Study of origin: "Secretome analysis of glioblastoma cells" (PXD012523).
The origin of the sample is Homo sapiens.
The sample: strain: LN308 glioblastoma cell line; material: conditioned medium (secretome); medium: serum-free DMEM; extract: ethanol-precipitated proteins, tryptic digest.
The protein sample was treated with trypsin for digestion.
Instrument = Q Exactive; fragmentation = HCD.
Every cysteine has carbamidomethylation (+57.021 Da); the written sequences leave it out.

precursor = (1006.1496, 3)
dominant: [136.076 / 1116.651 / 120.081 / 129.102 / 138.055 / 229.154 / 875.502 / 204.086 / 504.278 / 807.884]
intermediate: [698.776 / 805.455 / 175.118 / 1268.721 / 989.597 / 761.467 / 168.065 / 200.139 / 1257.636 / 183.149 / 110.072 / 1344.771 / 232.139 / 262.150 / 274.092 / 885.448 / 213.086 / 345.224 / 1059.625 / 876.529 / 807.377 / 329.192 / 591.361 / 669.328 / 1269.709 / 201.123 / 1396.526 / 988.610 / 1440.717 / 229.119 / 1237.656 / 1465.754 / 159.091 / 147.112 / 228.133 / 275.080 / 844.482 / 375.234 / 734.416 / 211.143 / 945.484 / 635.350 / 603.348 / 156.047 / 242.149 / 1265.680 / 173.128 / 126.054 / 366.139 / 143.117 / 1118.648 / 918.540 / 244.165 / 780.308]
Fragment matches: 136.076 (immonium Y), 1116.651 (y11), 120.081 (immonium F), 875.502 (y8), 698.776 (b12^2+), 175.118 (y1), 761.467 (y7), 1344.771 (y13), 232.139 (y2), 345.224 (y3), 1059.625 (y10), 591.361 (y5), 1396.526 (b12), 275.080 (b2), 242.149 (int. IGA), 780.308 (b13^2+)
Putative peptide: NCGSFTREEADEYIDIGALNGIFVLGR (confidence 0.99)
Modified residues: only the fixed ones
Molecular formula: C131H202N36O44S
Monoisotopic mass: 3015.4396 Da
Error: -4.2 ppm
Cleavages seen: 12 of 26
Protein: ATP-citrate synthase (ACLY, P53396)
Residues: 1039-1065
Order taken from the database: N1-C2, G3-E12, D15-I16, A18-L19, G21-I22, F23-V24